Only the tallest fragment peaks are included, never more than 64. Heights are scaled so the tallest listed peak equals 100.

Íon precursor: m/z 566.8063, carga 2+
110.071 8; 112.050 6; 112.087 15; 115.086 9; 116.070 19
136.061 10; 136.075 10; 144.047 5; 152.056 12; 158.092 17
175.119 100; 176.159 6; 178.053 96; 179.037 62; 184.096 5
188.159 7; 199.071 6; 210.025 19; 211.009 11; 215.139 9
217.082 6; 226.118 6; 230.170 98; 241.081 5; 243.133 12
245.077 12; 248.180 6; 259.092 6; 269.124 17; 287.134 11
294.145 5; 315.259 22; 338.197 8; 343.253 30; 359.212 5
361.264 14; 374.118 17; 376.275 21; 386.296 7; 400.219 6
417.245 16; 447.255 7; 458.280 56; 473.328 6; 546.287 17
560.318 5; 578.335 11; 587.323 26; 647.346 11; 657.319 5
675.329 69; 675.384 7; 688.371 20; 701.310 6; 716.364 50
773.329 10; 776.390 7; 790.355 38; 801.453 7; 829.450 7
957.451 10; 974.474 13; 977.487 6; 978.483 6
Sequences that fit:
1) (+229.16)-LN(+0.98)EEIER [0.95]
Modified residues: a TMT 6/10/11-plex tag on the N-terminus and deamidation on N2; Molecular formula: C45[13C]4H82N11[15N]O18; Theoretical neutral mass: 1131.5975 Da; Precursor error: +0.5 ppm; Share of listed intensity explained: 59%; Precursor neutral mass: 1131.598 Da
Assignments:
| m/z | ion |
|---|---|
| 112.087 | imm R-NH3 |
| 158.092 | y1-NH3+ |
| 175.119 | y1+ |
| 215.139 | internal EI-CO |
| 217.082 | internal N(+0.98)E-CO |
| 230.170 | cleaved tag |
| 241.081 | internal EE-H2O |
| 243.133 | internal EI |
| 245.077 | internal N(+0.98)E |
| 259.092 | internal EE |
| 287.134 | y2-NH3+ |
| 315.259 | a1+ |
| 343.253 | b1+ |
| 374.118 | internal N(+0.98)EE |
| 400.219 | y3-NH3+ |
| 417.245 | y3+ |
| 458.280 | b2+ |
| 546.287 | y4+ |
| 587.323 | b3+ |
| 657.319 | y5-H2O+ |
| 675.329 | y5+ |
| 688.371 | a4+ |
| 716.364 | b4+ |
| 773.329 | y6-NH3+ |
| 790.355 | y6+ |
| 801.453 | a5+ |
| 829.450 | b5+ |

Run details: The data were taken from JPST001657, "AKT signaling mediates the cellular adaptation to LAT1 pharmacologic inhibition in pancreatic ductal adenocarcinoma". The specimen is from Homo sapiens. The sample: strain: MIA PaCa-2; material: cells. The digestion used trypsin. What were the spectra measured on? Q Exactive.